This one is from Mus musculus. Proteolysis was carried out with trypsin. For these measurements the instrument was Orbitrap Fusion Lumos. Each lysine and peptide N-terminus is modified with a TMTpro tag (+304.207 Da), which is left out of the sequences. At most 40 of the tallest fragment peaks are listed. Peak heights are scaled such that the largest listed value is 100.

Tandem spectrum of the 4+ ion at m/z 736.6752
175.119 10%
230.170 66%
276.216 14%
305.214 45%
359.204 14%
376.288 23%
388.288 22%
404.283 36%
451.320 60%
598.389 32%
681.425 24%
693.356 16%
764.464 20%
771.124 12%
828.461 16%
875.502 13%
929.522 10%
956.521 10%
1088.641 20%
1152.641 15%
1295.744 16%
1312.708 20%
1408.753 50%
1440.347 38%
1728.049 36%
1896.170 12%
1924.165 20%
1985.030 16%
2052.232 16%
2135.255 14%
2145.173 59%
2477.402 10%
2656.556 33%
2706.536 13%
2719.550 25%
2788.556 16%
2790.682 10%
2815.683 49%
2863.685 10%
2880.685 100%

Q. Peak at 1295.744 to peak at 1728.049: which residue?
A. Observed 432.305, residue mass 432.302, matched to lysine (K) with a TMTpro tag.

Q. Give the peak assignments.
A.
| m/z | ion |
|---|---|
| 451.32 | y1 |
| 598.39 | y2 |
| 404.28 | b1 |
| 1295.74 | b6 |
| 1728.05 | b7 |
| 1924.17 | b9 |
| 2052.23 | b10 |
| 681.43 | y3-CH4SO |
| 828.46 | y4-CH4SO |
| 956.52 | y5-CH4SO |
| 1152.64 | y7-CH4SO |
| 2135.26 | b11-CH4SO |
| 376.29 | a1 |
| 1896.17 | a9 |
| 305.21 | tag ion |

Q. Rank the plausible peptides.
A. VSKNEEKPVQM(+15.99)M(+15.99)FK, probability 99%

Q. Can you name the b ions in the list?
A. b1, b6, b7, b9 and b10.